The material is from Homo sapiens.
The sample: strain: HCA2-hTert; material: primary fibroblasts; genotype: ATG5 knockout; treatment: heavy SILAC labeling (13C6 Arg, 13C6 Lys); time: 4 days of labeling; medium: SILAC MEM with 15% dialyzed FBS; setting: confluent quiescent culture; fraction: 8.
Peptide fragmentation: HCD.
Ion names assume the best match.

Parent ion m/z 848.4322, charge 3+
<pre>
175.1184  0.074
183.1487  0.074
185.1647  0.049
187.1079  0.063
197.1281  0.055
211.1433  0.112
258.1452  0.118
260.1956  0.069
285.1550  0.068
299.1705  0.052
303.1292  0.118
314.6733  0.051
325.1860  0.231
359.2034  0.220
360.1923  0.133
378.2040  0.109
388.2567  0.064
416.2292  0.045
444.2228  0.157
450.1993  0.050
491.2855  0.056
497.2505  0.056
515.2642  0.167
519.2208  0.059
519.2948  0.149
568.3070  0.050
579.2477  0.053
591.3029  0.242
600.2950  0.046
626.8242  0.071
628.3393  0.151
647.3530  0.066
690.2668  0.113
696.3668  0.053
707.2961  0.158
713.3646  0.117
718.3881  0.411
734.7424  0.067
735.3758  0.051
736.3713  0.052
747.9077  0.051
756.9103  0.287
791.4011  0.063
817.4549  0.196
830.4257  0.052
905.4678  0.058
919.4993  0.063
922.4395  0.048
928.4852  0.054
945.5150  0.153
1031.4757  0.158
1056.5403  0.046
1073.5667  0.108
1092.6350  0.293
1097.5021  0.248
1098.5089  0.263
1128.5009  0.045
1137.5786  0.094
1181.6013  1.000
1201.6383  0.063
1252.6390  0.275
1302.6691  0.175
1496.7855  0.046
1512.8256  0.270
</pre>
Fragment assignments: 260.1956: y2; 388.2567: y3; 519.2948: y4; 647.3530: y5; 718.3881: y6; 817.4549: y7; 945.5150: y8; 1073.5667: y9; 1201.6383: y10; 1302.6691: y11; 1512.8256: y13; 756.9103: y13 2+; 303.1292: b3; 450.1993: b4; 707.2961: b6; 1031.4757: b9; 928.4852: y8-NH3; 1056.5403: y9-NH3; 747.9077: y13-H2O 2+; 690.2668: b6-NH3; 299.1705: int QVA; 325.1860: int PVQ; 519.2208: int NFQE; 568.3070: int PLTQQ; 696.3668: int PLTQQQ
Top hit: STNFQEPVQPLTQQQVAQMQLK (99%)
Modified residues: none; Elemental formula: C110H179N31O36S; Calculated monoisotopic mass: 2542.2850 Da; Intensity explained: 39%; Organism: Homo sapiens; Observed mass: 2542.275 Da